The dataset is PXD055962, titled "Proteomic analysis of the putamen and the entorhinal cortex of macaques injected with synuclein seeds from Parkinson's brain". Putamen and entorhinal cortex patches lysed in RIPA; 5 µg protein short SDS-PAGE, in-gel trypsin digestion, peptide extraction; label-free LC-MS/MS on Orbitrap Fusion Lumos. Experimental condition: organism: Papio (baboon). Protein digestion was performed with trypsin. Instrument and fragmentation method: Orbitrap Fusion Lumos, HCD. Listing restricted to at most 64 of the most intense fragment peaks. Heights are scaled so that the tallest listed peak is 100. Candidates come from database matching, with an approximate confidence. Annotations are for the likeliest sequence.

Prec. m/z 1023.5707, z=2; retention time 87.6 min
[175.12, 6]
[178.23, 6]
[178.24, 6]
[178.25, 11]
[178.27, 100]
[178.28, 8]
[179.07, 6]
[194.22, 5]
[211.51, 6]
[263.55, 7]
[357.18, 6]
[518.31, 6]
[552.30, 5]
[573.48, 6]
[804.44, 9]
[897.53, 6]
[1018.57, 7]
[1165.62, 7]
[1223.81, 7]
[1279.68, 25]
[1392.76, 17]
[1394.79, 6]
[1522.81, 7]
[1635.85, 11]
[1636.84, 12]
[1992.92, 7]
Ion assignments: 175.12 = y1, 518.31 = y4, 804.44 = y7, 1018.57 = y9, 1279.68 = y12, 1392.76 = y13, 1635.85 = y15, 357.18 = internal LNE
Plausible peptides:
- ALLLNELGGFTITGQPVFR: strong
Elemental formula: C95H152N24O26 | Theoretical neutral mass: 2045.1310 Da | Share of listed intensity explained: 29% | Cleavages seen: 7 of 18 | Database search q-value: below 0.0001 | Observed mass: 2045.127 Da | Order taken from the database: A1-L4, N5-E6, G8-F10, T11-I12, T13-Q15, P16-F18